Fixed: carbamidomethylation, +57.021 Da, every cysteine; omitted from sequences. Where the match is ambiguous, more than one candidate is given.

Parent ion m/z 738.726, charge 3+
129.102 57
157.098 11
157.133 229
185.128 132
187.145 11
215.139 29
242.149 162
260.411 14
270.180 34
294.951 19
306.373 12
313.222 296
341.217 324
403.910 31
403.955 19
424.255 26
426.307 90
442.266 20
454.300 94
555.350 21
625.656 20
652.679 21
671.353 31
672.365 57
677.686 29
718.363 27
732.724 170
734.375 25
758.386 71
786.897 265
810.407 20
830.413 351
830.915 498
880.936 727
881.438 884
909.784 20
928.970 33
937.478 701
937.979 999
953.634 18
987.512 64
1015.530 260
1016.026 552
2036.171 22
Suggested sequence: AIGVLTSGGDAQGMN(+0.98)AAVRAVVR (confidence 55%); or AIGVLTSGGDAQ(+0.98)GMNAAVRAVVR (confidence 35%)
Same sequence; the site is what is uncertain.
From protein: ATP-dependent 6-phosphofructokinase, platelet type (PFKP, Q01813)
Location: 26-48
Protein's organism: Homo sapiens
Measured neutral mass: 2213.156 Da
Marked peaks (best match):
* 129.10 = int GV-CO
* 157.10 = int GV
* 157.13 = a2
* 185.13 = b2
* 187.15 = int LT-CO
* 215.14 = int LT
* 242.15 = b3
* 270.18 = int IGV
* 313.22 = a4
* 341.22 = b4
* 426.31 = a5
* 454.30 = b5
* 555.35 = b6
* 672.37 = y13^2+
* 732.72 = prec-H2O^3+
* 758.39 = y15^2+
* 786.90 = y16^2+
* 830.41 = y17^2+
* 830.92 = y17^2+ isotope
* 880.94 = y18^2+
* 881.44 = y18^2+ isotope
* 928.97 = y19-NH3^2+
* 937.48 = y19^2+
* 937.98 = y19^2+ isotope
* 1015.53 = y21^2+
* 1016.03 = y21^2+ isotope

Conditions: Biological source: Homo sapiens. Digest: trypsin. Fragmented using HCD.